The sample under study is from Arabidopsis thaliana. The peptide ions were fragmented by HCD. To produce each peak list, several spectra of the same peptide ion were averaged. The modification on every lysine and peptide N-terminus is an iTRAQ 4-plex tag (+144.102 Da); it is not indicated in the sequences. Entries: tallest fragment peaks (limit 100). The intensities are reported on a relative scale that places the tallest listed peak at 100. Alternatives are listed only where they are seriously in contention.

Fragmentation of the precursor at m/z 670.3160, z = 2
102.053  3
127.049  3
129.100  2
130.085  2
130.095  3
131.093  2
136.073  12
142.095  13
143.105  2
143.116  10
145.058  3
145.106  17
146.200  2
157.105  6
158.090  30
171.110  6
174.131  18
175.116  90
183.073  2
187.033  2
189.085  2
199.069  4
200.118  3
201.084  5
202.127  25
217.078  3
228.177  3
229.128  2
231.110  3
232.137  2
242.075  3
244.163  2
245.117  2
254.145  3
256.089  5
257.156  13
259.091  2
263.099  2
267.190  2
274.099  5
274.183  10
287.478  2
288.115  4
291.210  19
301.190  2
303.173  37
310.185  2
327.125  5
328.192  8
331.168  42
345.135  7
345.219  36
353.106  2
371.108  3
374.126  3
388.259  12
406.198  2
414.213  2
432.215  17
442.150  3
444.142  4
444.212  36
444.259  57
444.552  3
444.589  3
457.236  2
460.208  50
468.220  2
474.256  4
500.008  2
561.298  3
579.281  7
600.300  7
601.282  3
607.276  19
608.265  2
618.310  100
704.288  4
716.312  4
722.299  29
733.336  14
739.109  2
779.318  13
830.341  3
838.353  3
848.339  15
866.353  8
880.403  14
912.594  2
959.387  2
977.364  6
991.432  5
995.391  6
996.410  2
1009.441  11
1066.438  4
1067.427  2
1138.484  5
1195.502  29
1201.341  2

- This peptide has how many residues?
  It contains 11 residues.

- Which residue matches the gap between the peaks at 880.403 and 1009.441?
  For a gap of 129.038, the match is glutamate (E), with residue mass 129.043.

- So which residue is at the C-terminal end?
  Arginine, i.e. R.

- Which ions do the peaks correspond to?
  - y1, 175.12
- y2, 274.18
- y3, 345.22
- y4, 474.26
- y6, 618.31
- y7, 733.34
- y8, 880.40
- y9, 1009.44
- y10, 1138.48
- b1, 202.13
- b2, 331.17
- b3, 460.21
- b4, 607.28
- b5, 722.30
- b6, 779.32
- b7, 866.35
- b8, 995.39
- y1-18, 157.11
- y1-17, 158.09
- y2-17, 257.16
- y3-17, 328.19
- y4-17, 457.24
- y6-18, 600.30
- y6-17, 601.28
- y7-17, 716.31
- y9-18, 991.43
- b5-18, 704.29
- b7-18, 848.34
- a1, 174.13
- a2, 303.17
- a3, 432.22
- a4, 579.28
- a7, 838.35
- int(GS-18), 127.05
- int(AV-28), 143.12
- int(GS), 145.06
- int(AV), 171.11
- int(EA-18), 183.07
- int(SE-28), 189.09
- int(SE-18), 199.07
- int(EA), 201.08
- int(SE), 217.08
- int(GSE-18), 256.09
- int(EE), 259.09
- int(FD), 263.10
- int(GSE), 274.10
- int(SEA), 288.12
- int(GSEA), 345.14
- E immonium, 102.05
- tag ion, 145.11
- b8 isotope, 996.41

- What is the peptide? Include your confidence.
  GEEFDGSEAVR (confident)

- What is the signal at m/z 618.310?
  m/z: 618.310 | Ion: y6 | Description: the last 6 residues (GSEAVR), charge 1+

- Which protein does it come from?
  Delta(24)-sterol reductase (DIM, Q39085), residues 470 to 480.

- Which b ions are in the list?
  b1, b2, b3, b4, b5, b6, b7 and b8.